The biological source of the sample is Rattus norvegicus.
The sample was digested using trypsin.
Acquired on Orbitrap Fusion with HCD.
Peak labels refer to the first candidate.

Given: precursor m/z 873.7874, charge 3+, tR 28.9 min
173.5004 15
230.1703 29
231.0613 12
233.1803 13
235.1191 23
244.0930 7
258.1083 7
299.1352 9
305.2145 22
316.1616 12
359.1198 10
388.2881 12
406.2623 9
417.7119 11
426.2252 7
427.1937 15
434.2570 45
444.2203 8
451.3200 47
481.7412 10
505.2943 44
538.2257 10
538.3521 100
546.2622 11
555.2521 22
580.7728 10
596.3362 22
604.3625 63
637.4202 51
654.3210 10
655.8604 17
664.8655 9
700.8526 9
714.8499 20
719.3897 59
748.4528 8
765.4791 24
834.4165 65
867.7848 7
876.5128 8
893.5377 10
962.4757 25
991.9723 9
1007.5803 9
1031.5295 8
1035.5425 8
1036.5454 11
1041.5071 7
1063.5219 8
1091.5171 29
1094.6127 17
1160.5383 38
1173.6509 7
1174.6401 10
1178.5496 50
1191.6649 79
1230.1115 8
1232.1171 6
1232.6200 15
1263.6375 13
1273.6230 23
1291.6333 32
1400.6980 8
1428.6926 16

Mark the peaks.
* 451.3200 = y1
* 538.3521 = y2
* 637.4202 = y3
* 765.4791 = y4
* 893.5377 = y5
* 1007.5803 = y6
* 1094.6127 = y7
* 1191.6649 = y8
* 596.3362 = y8²⁺
* 664.8655 = y9²⁺
* 434.2570 = b1
* 505.2943 = b2
* 604.3625 = b3
* 719.3897 = b4
* 834.4165 = b5
* 962.4757 = b6
* 1091.5171 = b7
* 1178.5496 = b8
* 1291.6333 = b9
* 1428.6926 = b10
* 714.8499 = b10²⁺
* 991.9723 = b15²⁺
* 1041.5071 = b16²⁺
* 748.4528 = y4-NH3
* 876.5128 = y5-NH3
* 1173.6509 = y8-H2O
* 1174.6401 = y8-NH3
* 655.8604 = y9-H2O²⁺
* 1160.5383 = b8-H2O
* 1273.6230 = b9-H2O
* 406.2623 = a1
* 1063.5219 = a7
* 1263.6375 = a9
* 1400.6980 = a10
* 867.7848 = prec-H2O³⁺
* 231.0613 = int. DD
* 235.1191 = int. HP
* 244.0930 = int. DQ
* 258.1083 = int. QE
* 299.1352 = int. PSN
* 359.1198 = int. DDQ
* 427.1937 = int. PSNQ
* 555.2521 = int. PSNQQ
* 654.3210 = int. PSNQQV
* 305.2145 = intact tag

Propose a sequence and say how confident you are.
* (tmtpro)-EAVDDQESLHPSNQQVSK(tmtpro) - 0.99

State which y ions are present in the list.
y1, y2, y3, y4, y5, y6, y7, y8 and y9.

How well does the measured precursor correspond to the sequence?
Error -1.1 ppm vs. calculated m/z 873.7884.